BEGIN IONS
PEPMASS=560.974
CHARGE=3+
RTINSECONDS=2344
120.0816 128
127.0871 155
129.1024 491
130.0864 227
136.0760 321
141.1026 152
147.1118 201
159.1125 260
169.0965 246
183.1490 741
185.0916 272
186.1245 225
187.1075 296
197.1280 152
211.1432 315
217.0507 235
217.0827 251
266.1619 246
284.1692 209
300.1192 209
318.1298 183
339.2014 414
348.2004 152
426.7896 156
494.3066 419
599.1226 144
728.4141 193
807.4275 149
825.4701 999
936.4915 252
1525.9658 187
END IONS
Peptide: VSETTPIQPPHPLHK, 90%
Molecular formula: C76H121N21O22
Share of listed intensity explained: 58%
Bond coverage: 6 of 14
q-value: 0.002
Measured neutral mass: 1679.900 Da
Termini: one end was not made by the enzyme
Annotated peaks: 129.1024 y1-H2O; 130.0864 y1-NH3; 147.1118 y1; 159.1125 a2; 169.0965 b2-H2O; 187.1075 b2; 266.1619 y2-H2O; 284.1692 y2; 300.1192 SET-H2O internal; 318.1298 SET internal; 339.2014 PIQ internal; 348.2004 HPL internal; 494.3066 y4; 728.4141 y6; 825.4701 y7; 936.4915 y8-NH3

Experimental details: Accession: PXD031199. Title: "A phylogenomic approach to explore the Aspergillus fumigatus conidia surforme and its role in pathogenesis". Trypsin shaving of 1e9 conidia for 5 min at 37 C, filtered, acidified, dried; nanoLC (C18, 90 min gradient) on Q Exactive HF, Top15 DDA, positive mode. The proteins had been digested by trypsin. Data acquired on Q Exactive HF.